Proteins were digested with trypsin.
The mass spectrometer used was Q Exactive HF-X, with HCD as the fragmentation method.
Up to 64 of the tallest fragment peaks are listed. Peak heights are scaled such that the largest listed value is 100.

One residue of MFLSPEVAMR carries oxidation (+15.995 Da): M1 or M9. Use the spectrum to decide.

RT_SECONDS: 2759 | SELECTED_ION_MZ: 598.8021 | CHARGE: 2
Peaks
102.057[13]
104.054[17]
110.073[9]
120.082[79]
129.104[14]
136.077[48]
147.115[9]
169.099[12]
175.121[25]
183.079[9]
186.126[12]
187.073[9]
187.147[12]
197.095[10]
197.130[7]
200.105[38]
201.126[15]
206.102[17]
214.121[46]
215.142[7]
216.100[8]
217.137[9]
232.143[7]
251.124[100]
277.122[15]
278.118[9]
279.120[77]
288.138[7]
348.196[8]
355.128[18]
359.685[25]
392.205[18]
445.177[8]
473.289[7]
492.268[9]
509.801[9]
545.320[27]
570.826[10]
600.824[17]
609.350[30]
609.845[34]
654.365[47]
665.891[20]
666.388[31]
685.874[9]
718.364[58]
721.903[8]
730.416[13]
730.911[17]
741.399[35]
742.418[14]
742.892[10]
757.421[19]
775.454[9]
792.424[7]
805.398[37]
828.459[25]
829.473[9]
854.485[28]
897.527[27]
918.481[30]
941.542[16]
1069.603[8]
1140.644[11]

On the basis of b2 at 279.120, y6 at 718.364 and y7 at 805.398, the site that fits is M9, not M1. Modified at M9: MFLSPEVAM(+15.99)R.

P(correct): 0.99
Annotation: imm E (102.057), imm M (104.054), imm F (120.082), y1 (175.121), a2 (251.124), b2 (279.120), internal-FLS (348.196), y6²⁺ (359.685), b3 (392.205), y4 (492.268), y6-CH4SO (654.365), y6 (718.364), y7-CH4SO (741.399), y7 (805.398), y8-CH4SO (854.485), y8 (918.481)
Likely interfering peptide: VNVNTEAQLAFHQAVR [z=3] - b2 (214.121), y4 (473.289), y6 (757.421), y7 (828.459), y8 (941.542), y9 (1069.603), y10 (1140.644)